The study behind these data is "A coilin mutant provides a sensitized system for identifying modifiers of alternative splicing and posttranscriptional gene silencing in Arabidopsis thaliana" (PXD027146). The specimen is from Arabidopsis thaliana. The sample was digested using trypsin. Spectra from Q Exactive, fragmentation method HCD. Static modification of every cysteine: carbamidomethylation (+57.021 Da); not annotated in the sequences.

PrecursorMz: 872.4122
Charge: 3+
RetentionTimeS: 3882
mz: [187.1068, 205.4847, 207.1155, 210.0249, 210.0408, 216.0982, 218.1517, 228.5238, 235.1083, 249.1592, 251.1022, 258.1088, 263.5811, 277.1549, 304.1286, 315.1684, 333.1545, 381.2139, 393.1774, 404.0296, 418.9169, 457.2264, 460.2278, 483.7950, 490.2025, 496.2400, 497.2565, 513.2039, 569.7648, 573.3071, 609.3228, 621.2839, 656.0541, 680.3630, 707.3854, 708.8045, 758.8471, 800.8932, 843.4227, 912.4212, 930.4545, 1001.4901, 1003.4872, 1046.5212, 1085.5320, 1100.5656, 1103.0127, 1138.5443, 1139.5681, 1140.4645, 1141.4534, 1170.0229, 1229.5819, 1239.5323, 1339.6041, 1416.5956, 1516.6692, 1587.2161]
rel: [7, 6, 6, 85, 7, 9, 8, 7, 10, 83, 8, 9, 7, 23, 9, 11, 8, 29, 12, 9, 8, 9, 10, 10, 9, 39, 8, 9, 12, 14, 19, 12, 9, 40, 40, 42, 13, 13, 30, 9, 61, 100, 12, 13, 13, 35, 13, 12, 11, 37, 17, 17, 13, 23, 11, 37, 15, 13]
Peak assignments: 1001.4901 y9, 249.1592 a2, 930.4545 y8, 708.8045 b12^2, 680.3630 y6, 496.2400 y4, 1416.5956 b12, 1100.5656 y10, 843.4227 y7, 381.2139 y3, 277.1549 b2, 609.3228 y5, 1170.0229 y21^2, 569.7648 b10^2, 393.1774 internal ASYA, 235.1083 internal YA, 457.2264 y8-NH3^2, 251.1022 internal SY, 333.1545 internal GQF, 218.1517 y2
Top candidate: YINGGQFDKDYDVVASYAIDYAK (0.99)
Mods: none; Error: -3.0 ppm; Matched intensity: 54%; Backbone bonds with an ion: 12 of 22; Precursor neutral mass: 2614.215 Da